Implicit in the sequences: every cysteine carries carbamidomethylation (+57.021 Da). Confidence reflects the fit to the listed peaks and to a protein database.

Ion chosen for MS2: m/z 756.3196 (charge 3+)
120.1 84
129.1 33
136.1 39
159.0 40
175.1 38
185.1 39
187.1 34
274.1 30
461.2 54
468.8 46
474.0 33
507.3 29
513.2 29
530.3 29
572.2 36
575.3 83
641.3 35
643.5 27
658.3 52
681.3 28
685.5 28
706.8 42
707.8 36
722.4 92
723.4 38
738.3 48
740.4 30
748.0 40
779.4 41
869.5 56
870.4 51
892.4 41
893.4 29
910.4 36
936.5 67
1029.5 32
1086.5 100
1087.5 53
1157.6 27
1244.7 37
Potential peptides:
- S[+79.9663]HSGSSSSLLSAGCFFGDEVR	0.45
- SHSGS[+79.9663]SSSLLSAGCFFGDEVR	0.20
- SHS[+79.9663]GSSSSLLSAGCFFGDEVR	0.10
- SHSGSS[+79.9663]SSLLSAGCFFGDEVR	0.10
Localization is not certain.
Assignments (best match):
* 175.1 = y1 +R
* 274.1 = y2 +V
* 575.3 = y5 +GDE
* 722.4 = y6 +F
* 869.5 = y7 +F
* 1029.5 = y8 +C
* 1086.5 = y9 +G
* 1157.6 = y10 +A
* 1244.7 = y11 +S
* 779.4 = y14^2 +SLL
* 910.4 = b9
* 892.4 = b9-18
* 120.1 = immonium F
* 723.4 = y6 M+1
* 893.4 = b9-18 M+1
* 1087.5 = y9 M+1

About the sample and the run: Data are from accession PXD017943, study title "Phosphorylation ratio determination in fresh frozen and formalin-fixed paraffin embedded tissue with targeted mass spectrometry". The biological source of the sample is Homo sapiens. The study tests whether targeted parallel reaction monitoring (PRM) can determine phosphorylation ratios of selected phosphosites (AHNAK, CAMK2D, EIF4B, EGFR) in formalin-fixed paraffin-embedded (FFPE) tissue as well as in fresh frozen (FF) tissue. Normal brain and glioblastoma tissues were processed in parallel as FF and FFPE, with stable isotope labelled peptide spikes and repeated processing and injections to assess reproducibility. Sample details: material: fresh frozen brain tissue; clinical group: normal brain. Source instrument: Orbitrap Fusion Lumos. Expect fragment mass errors of up to 0.5 m/z.